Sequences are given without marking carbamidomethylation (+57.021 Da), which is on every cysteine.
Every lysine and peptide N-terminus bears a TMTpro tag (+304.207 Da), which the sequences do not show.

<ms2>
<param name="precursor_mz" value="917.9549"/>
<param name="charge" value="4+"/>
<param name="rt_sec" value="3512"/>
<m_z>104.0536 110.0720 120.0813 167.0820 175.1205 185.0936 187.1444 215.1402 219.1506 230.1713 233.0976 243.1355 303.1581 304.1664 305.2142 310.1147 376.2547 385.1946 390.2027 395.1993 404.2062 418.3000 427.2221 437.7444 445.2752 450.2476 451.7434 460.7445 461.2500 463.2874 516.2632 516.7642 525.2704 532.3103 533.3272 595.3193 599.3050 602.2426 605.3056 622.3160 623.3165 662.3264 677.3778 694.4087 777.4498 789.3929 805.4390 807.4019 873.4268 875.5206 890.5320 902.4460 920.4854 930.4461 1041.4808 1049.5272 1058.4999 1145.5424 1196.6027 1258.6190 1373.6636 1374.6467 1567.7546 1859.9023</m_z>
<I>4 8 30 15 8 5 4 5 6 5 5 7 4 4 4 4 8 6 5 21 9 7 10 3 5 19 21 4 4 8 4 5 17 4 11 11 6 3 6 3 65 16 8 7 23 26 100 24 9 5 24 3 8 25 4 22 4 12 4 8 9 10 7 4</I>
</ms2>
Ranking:
* ASCPSLEFVGLMTIGSFGHDLSQGPNPDFQR	99%
Molecular formula: C155[13C]7H247N41[15N]2O50S2
Calculated monoisotopic mass: 3667.7724 Da
Bond coverage: 17 of 30
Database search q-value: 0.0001
Measured neutral mass: 3667.790 Da
Residues whose order the peaks leave open: P4-S5, V9-F17, G18-H19, P25-N26, P27-D28, F29-Q30
Labelled peaks: 104.0536 -> immonium M, 110.0720 -> immonium H, 120.0813 -> immonium F, 167.0820 -> int PS-H2O, 175.1205 -> y1, 185.0936 -> int PS, 187.1444 -> int TI-CO, 215.1402 -> int TI, 233.0976 -> int MT, 243.1355 -> int LE, 304.1664 -> int FVG, 305.2142 -> tag ion, 310.1147 -> int GHD, 376.2547 -> b1, 390.2027 -> int LEF, 427.2221 -> int PSLE, 445.2752 -> b2-H2O, 450.2476 -> y3, 463.2874 -> b2, 595.3193 -> a3, 605.3056 -> b3-H2O, 623.3165 -> b3, 662.3264 -> y5, 789.3929 -> b5-H2O, 807.4019 -> b5, 873.4268 -> y7, 920.4854 -> b6, 930.4461 -> y8, 1041.4808 -> y9-NH3, 1049.5272 -> b7, 1058.4999 -> y9, 1145.5424 -> y10, 1196.6027 -> b8, 1258.6190 -> y11, 1373.6636 -> y12, 1567.7546 -> y14

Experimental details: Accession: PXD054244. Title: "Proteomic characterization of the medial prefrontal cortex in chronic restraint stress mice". The sample under study is from Mus musculus. Experimental condition: material: medial prefrontal cortex. The sample was digested using trypsin. Source instrument: Orbitrap Fusion Lumos.